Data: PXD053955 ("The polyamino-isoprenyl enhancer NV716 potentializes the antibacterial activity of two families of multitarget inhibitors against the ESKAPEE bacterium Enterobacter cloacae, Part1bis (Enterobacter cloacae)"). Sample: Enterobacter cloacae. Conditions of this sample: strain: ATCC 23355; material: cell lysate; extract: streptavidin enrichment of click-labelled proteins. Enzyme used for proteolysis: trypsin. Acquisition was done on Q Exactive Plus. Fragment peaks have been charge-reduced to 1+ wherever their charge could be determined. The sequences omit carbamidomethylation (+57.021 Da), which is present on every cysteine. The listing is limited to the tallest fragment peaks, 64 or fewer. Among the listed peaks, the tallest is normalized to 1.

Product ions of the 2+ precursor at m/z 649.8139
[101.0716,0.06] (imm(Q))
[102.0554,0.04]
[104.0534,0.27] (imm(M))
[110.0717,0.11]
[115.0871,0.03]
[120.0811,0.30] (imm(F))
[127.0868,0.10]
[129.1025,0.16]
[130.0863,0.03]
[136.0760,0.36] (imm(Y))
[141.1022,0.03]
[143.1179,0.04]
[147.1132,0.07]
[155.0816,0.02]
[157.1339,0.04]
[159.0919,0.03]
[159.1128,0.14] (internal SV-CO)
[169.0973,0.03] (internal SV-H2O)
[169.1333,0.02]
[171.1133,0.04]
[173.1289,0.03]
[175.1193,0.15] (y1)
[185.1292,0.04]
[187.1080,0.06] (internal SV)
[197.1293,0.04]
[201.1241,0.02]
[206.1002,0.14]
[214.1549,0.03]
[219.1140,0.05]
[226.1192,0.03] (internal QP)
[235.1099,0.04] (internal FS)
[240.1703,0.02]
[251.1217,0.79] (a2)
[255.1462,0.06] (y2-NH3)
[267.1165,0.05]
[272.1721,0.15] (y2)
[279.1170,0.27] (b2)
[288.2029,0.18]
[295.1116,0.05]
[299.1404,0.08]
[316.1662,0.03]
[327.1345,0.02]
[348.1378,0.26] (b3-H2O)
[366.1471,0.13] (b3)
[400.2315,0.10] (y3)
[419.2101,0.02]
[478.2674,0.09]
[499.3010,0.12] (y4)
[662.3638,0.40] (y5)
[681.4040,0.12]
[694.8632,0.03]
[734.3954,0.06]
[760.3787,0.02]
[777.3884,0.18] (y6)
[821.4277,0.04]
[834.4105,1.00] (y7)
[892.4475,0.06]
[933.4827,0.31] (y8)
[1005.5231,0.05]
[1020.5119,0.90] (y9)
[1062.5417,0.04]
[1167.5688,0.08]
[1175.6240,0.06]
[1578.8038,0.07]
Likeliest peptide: MFSVGDYVQPR, 0.99
PTMs: none
Precursor mass error: +0.6 ppm
Bond coverage: 9 of 10
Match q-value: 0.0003
Observed mass: 1297.613 Da
Order not shown by the fragments: M1-F2